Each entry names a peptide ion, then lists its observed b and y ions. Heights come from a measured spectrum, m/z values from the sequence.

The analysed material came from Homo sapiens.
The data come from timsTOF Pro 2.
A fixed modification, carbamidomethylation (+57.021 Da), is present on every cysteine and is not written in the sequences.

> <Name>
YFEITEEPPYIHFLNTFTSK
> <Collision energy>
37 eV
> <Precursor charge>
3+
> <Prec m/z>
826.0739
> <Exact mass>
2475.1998
311.139  8 <b_2>
335.193  10 <y_3>
440.182  100 <b_3>
553.266  12 <b_4>
583.309  16 <y_5>
654.313  17 <b_5>
685.859  15 <y_11(2+)>
697.352  20 <y_6>
734.385  31 <y_12(2+)>
782.912  25 <y_13(2+)>
783.356  12 <b_6>
810.436  13 <y_7>
833.893  16 <b_13(2+)>
847.433  18 <y_14(2+)>
911.954  20 <y_15(2+)>
912.399  40 <b_7>
957.504  2 <y_8>
962.478  44 <y_16(2+)>
1019.020  14 <y_17(2+)>
1071.515  23 <b_17(2+)>
1083.541  10 <y_18(2+)>
1094.563  16 <y_9>
1122.038  21 <b_18(2+)>
1207.647  14 <y_10>
1382.651  13 <b_11>
1467.763  9 <y_12>
1564.816  5 <y_13>

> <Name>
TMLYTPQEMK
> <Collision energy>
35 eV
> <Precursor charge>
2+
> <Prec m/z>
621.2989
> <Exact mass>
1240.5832
233.095  27 <b_2>
278.153  39 <y_2>
346.180  16 <b_3>
407.196  12 <y_3>
509.243  17 <b_4>
535.254  3 <y_4>
632.307  69 <y_5>
733.355  46 <y_6>
835.402  15 <b_7>
896.418  100 <y_7>
964.444  17 <b_8>
1009.502  52 <y_8>
1140.543  15 <y_9>

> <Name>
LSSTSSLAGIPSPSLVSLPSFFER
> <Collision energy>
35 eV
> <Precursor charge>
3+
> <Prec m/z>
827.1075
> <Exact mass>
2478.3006
676.351  80 <b_7>
689.872  77 <y_12(2+)>
782.383  62 <y_6>
895.467  100 <y_7>
917.494  32 <b_10>
982.499  69 <y_8>

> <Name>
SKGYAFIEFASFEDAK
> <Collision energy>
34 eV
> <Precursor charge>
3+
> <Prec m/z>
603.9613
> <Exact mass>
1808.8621
462.219  15 <y_4>
507.256  28 <b_5>
522.238  34 <y_9(2+)>
609.288  29 <y_5>
654.325  61 <b_6>
674.832  43 <b_12(2+)>
696.320  74 <y_6>
767.357  100 <y_7>
767.409  51 <b_7>
769.364  28 <y_13(2+)>
896.451  8 <b_8>
914.425  42 <y_8>
1043.468  37 <y_9>
1043.520  10 <b_9>
1156.552  18 <y_10>

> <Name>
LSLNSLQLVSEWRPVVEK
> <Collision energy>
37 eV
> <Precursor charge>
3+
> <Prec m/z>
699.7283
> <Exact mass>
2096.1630
428.250  60 <b_4>
515.282  54 <b_5>
565.304  100 <y_9(2+)>
671.380  56 <y_11(2+)>
727.446  63 <y_6>
735.409  83 <y_12(2+)>
756.425  12 <b_7>
791.951  46 <y_13(2+)>
892.489  48 <y_15(2+)>
913.525  45 <y_7>
949.031  28 <y_16(2+)>
992.547  61 <y_17(2+)>
1129.600  29 <y_9>
1228.668  59 <y_10>